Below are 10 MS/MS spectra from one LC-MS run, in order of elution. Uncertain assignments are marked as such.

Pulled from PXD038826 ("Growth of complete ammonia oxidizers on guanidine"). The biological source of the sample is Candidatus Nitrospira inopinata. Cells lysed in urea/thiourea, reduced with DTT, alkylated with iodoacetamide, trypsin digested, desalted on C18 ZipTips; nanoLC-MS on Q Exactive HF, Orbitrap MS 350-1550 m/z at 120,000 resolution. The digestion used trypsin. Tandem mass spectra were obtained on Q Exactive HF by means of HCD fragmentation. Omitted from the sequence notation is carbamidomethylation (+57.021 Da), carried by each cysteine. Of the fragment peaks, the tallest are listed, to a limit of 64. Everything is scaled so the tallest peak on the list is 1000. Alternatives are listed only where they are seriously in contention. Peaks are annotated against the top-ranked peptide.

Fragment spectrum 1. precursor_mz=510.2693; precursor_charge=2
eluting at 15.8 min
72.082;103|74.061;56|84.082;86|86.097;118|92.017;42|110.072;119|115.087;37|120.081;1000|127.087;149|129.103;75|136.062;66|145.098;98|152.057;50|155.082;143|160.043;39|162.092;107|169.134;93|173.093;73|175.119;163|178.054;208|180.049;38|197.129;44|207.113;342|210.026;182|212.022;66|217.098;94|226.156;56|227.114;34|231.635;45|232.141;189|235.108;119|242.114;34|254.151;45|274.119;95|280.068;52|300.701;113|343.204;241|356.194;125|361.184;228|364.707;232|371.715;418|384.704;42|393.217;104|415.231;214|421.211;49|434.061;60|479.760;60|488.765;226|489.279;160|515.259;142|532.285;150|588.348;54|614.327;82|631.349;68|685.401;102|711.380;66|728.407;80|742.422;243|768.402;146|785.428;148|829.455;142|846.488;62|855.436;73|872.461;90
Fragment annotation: [(72.082, "imm V"), (120.081, "imm F"), (127.087, "int(GP-CO)"), (155.082, "int(GP)"), (169.134, "int(PV-CO)"), (175.119, "y1"), (197.129, "int(PV)"), (207.113, "a2"), (217.098, "b2-H2O"), (232.141, "y2"), (235.108, "b2"), (242.114, "int(SGP)"), (254.151, "int(GPV)"), (274.119, "b3-H2O"), (356.194, "y6-NH3^2"), (361.184, "y3"), (364.707, "y6^2"), (384.704, "y7-NH3^2"), (393.217, "y7^2"), (515.259, "y4-NH3"), (532.285, "y4"), (614.327, "y5-NH3"), (631.349, "y5"), (711.380, "y6-NH3"), (728.407, "y6"), (768.402, "y7-NH3"), (785.428, "y7"), (855.436, "y8-NH3"), (872.461, "y8")]
Call: FSGPVK[Carbamyl]EGR
Chance of being right: 85%
PTMs: carbamylation on K6
Mass error: +4.4 ppm
Residues whose order the peaks leave open: none

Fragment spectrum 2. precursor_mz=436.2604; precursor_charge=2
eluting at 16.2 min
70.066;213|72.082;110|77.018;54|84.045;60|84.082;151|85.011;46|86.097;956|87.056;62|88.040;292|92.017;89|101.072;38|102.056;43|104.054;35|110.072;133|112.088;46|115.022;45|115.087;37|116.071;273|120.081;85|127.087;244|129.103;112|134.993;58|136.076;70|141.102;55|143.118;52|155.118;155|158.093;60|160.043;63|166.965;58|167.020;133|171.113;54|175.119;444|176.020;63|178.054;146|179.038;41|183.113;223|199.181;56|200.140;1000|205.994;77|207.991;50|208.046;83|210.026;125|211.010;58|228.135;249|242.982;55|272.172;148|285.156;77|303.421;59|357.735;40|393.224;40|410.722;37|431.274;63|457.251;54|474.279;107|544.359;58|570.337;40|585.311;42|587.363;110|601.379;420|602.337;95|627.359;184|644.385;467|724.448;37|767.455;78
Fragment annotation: [(84.045, "imm Q-NH3"), (86.097, "imm L/I"), (87.056, "a1"), (101.072, "imm Q"), (112.088, "imm R-NH3"), (143.118, "int(LG-CO)"), (158.093, "y1-NH3"), (171.113, "int(LG)"), (175.119, "y1"), (200.140, "a2"), (228.135, "b2"), (285.156, "b3"), (457.251, "y3-NH3"), (474.279, "y3"), (570.337, "y4-NH3"), (587.363, "y4"), (627.359, "y5-NH3"), (644.385, "y5")]
Call: NLGLQK[Carbamyl]R
Chance of being right: 85%
PTMs: carbamylation on K6
Mass error: +3.1 ppm
Residues whose order the peaks leave open: N1-L2, Q5-K6

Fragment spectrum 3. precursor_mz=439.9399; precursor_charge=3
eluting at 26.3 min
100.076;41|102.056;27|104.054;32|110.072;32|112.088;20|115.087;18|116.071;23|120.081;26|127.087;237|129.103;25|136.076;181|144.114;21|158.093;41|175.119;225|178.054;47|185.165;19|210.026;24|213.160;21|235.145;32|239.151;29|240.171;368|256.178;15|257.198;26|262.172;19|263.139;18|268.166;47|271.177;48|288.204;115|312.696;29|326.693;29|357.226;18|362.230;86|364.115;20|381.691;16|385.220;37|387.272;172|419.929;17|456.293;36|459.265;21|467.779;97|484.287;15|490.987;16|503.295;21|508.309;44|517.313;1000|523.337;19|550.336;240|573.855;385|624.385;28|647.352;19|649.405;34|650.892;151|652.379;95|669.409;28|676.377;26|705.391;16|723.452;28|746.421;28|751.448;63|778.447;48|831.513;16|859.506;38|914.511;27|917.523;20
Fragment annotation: [(102.056, "imm E"), (112.088, "imm R-NH3"), (136.076, "imm Y"), (144.114, "a1"), (158.093, "y1-NH3"), (175.119, "y1"), (185.165, "int(IV-CO)"), (213.160, "int(IV)"), (235.145, "int(VY-CO)"), (256.178, "int(VR)"), (257.198, "a2"), (262.172, "b4-NH3^2"), (263.139, "int(VY)"), (268.166, "b2-NH3"), (271.177, "y2-NH3"), (288.204, "y2"), (326.693, "b5-NH3^2"), (385.220, "int(VRE)"), (387.272, "y3"), (459.265, "y7-NH3^2"), (467.779, "y7^2"), (484.287, "int(VREV)"), (508.309, "y8-H2O^2"), (517.313, "y8^2"), (523.337, "b4-NH3"), (550.336, "y4"), (573.855, "y9^2"), (649.405, "y5"), (652.379, "b5-NH3"), (669.409, "b5"), (751.448, "b6-NH3"), (778.447, "y6"), (914.511, "b7-NH3"), (917.523, "y7-NH3")]
Call: [Carbamyl]-KIVREVYVLR
Chance of being right: 65%
Competing matches: K[Carbamyl]IVREVYVLR, 25%

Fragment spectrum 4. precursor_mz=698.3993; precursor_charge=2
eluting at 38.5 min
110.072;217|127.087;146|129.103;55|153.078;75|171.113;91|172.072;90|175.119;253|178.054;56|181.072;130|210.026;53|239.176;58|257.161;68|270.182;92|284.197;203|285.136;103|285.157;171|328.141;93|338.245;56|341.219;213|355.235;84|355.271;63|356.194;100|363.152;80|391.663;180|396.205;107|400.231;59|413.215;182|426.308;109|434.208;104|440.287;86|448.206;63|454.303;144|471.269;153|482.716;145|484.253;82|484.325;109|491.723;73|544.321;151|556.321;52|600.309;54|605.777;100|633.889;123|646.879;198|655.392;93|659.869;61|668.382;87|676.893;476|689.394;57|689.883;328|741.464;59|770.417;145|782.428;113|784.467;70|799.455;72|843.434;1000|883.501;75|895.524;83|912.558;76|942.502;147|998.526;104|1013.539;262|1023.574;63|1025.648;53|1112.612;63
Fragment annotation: [(172.072, "b2"), (175.119, "y1"), (257.161, "a3"), (285.157, "b3"), (356.194, "b4"), (400.231, "y8^2"), (413.215, "b5"), (484.253, "b6"), (556.321, "y12^2"), (689.394, "precursor-H2O^2"), (689.883, "precursor-NH3^2"), (782.428, "y8-NH3"), (799.455, "y8"), (1023.574, "y11-NH3")]
Call: [Carbamyl]-GALAGALGPVTGGRR
Chance of being right: 90%
PTMs: carbamylation on the N-terminus
Mass error: +7.0 ppm
Residues whose order the peaks leave open: G1-A2, G8-R14

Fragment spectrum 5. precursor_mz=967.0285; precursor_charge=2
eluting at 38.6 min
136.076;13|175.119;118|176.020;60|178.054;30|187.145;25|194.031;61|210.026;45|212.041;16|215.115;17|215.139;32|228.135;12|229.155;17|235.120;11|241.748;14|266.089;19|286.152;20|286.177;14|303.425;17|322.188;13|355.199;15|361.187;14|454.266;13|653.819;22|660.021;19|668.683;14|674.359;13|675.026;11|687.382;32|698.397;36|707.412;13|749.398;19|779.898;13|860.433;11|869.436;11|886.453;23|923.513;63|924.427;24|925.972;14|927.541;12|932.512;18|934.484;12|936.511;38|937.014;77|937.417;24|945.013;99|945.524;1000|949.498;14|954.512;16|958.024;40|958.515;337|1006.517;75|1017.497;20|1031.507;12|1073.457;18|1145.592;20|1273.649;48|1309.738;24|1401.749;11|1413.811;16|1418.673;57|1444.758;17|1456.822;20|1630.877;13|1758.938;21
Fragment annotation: [(175.119, "y1"), (187.145, "a2"), (215.139, "b2"), (286.152, "y2-NH3"), (286.177, "b3"), (355.199, "b4-H2O"), (454.266, "b5-H2O"), (927.541, "b9"), (958.024, "precursor-H2O^2"), (958.515, "precursor-NH3^2"), (1006.517, "y8"), (1145.592, "y9-NH3"), (1273.649, "y11-NH3"), (1444.758, "y12-NH3"), (1630.877, "b15"), (1758.938, "b16")]
Call: TLASVK[Carbamyl]GARPFSQLMQR
Chance of being right: 40%

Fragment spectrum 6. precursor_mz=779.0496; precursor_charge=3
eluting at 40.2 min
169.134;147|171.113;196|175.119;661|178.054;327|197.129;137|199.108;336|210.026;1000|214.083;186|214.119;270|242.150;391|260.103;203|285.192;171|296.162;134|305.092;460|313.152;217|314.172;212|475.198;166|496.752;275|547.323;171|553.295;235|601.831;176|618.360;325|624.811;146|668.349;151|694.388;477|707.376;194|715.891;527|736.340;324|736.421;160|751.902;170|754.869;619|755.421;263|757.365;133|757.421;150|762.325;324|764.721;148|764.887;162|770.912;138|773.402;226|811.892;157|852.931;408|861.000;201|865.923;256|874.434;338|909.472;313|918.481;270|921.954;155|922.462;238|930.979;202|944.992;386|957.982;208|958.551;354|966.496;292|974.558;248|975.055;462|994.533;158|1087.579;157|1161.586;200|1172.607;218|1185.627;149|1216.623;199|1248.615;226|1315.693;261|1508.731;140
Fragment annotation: [(175.119, "y1"), (305.092, "b3"), (475.198, "b5"), (601.831, "y10^2"), (707.376, "y12-NH3^2"), (715.891, "y12^2"), (764.887, "y13-NH3^2"), (773.402, "y13^2"), (865.923, "y15-NH3^2"), (874.434, "y15^2"), (922.462, "y16-NH3^2"), (930.979, "y16^2"), (957.982, "y17-NH3^2"), (966.496, "y17^2"), (1087.579, "y9-H2O"), (1185.627, "y10-NH3")]
Call: SGCVAISDDGK[Carbamyl]PVMNSLVMRR
Chance of being right: 35%

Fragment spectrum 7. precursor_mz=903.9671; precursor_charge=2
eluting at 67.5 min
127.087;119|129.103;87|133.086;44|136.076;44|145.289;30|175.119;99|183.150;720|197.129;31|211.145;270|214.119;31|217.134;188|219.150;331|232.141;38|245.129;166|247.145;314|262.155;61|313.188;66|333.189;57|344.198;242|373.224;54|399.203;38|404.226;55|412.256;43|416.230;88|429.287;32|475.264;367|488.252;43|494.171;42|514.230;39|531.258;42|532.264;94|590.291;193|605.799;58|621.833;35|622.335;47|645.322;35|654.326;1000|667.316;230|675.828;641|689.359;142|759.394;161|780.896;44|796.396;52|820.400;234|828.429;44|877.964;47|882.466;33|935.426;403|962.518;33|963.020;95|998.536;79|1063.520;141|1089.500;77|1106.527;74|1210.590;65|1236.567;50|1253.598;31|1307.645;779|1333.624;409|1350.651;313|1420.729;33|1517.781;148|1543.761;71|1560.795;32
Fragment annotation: none made
Call: no confident match

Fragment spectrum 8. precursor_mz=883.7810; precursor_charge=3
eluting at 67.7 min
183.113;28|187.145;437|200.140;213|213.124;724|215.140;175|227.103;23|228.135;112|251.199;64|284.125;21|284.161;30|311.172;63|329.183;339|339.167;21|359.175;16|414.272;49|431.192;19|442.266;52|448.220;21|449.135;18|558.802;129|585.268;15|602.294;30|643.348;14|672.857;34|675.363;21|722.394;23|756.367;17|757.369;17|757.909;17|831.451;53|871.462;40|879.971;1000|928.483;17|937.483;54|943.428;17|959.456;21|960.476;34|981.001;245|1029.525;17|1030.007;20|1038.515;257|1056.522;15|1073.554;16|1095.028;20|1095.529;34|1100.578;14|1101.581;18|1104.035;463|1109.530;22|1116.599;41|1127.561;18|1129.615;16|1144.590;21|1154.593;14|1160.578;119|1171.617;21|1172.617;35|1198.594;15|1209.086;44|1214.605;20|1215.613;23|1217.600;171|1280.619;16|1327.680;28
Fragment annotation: [(187.145, "a2"), (200.140, "int(IN-CO)"), (215.140, "b2"), (228.135, "int(IN)"), (311.172, "b3-H2O"), (329.183, "b3"), (359.175, "int(NIM)"), (414.272, "a4"), (431.192, "int(DPFA)"), (442.266, "b4"), (449.135, "int(MDSD)"), (558.802, "y10^2"), (643.348, "int(PFAVLD)"), (672.857, "y12^2"), (675.363, "y6"), (722.394, "y13^2"), (757.909, "y14^2"), (831.451, "y8"), (871.462, "y16-NH3^2"), (879.971, "y16^2"), (928.483, "y17-H2O^2"), (937.483, "y17^2"), (981.001, "y18^2"), (1030.007, "y19-NH3^2"), (1038.515, "y19^2"), (1095.028, "y20-H2O^2"), (1095.529, "y20-NH3^2"), (1104.035, "y20^2"), (1116.599, "y10"), (1160.578, "y21^2"), (1209.086, "y22-NH3^2"), (1214.605, "y11-NH3"), (1215.613, "y11-NH3+i"), (1217.600, "y22^2"), (1327.680, "y12-NH3")]
Call: TINIMDSDPFAVLDREGVGALMQR isolated at M+1
Chance of being right: 99%
PTMs: none
Residues whose order the peaks leave open: T1-I2, P9-F10, L13-D14, R15-E16, G17-V18, G19-R24

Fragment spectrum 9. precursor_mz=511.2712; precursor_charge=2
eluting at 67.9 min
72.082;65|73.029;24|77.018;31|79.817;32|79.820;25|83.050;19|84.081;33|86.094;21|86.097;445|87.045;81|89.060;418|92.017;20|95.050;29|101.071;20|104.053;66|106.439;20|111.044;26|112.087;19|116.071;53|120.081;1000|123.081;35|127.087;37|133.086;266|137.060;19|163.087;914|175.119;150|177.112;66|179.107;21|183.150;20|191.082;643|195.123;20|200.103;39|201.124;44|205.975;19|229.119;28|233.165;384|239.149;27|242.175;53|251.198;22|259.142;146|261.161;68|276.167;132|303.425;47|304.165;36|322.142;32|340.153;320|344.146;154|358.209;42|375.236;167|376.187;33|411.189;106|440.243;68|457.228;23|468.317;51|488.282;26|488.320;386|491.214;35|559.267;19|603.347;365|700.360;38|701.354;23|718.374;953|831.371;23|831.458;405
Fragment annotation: [(72.082, "imm V"), (86.097, "imm L/I"), (112.087, "imm R-NH3"), (120.081, "imm F"), (163.087, "a1"), (175.119, "y1"), (191.082, "b1"), (201.124, "int(VT)"), (229.119, "int(LD)"), (259.142, "y2-NH3"), (276.167, "y2"), (304.165, "b2"), (344.146, "int(LDD)"), (358.209, "y3-NH3"), (375.236, "y3"), (457.228, "int(LDDL)"), (488.320, "y4"), (603.347, "y5"), (700.360, "y6-H2O"), (701.354, "y6-NH3"), (718.374, "y6"), (831.458, "y7")]
Call: [Carbamyl]-FLDDLVTR
Chance of being right: 90%
PTMs: carbamylation on the N-terminus
Mass error: +3.8 ppm
Residues whose order the peaks leave open: none

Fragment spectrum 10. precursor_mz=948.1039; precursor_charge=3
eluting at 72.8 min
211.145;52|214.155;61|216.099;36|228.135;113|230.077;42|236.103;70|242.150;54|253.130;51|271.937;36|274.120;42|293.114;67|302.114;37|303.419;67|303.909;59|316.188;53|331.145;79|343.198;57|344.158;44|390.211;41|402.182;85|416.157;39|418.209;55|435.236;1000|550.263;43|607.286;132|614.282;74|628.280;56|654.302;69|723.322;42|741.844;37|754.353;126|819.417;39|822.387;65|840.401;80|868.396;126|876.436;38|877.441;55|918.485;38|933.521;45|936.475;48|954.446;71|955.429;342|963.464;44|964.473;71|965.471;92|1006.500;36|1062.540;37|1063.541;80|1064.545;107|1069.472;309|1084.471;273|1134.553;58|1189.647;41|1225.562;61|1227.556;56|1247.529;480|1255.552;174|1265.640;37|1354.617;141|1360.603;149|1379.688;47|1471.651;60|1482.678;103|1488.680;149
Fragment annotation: [(214.155, "int(QI-CO)"), (216.099, "int(SQ)"), (228.135, "int(VQ)"), (230.077, "int(ND)"), (242.150, "int(QI)"), (253.130, "b2"), (274.120, "int(WS)"), (293.114, "int(YE)"), (302.114, "int(DW)"), (416.157, "int(NDW)"), (418.209, "y3-NH3"), (435.236, "y3"), (550.263, "y4"), (607.286, "y5"), (628.280, "b10^2"), (654.302, "b5"), (723.322, "b6-H2O"), (741.844, "b12^2"), (754.353, "y6"), (822.387, "b7-H2O"), (840.401, "b7"), (868.396, "y7"), (954.446, "b8"), (955.429, "y8"), (1069.472, "b9"), (1084.471, "y9"), (1227.556, "a10"), (1247.529, "y10"), (1255.552, "b10"), (1354.617, "b11"), (1471.651, "y12-NH3"), (1482.678, "b12"), (1488.680, "y12")]
Call: VH[Oxidation]SQWSVNDWVQIYESNFGDPYR
Chance of being right: 75%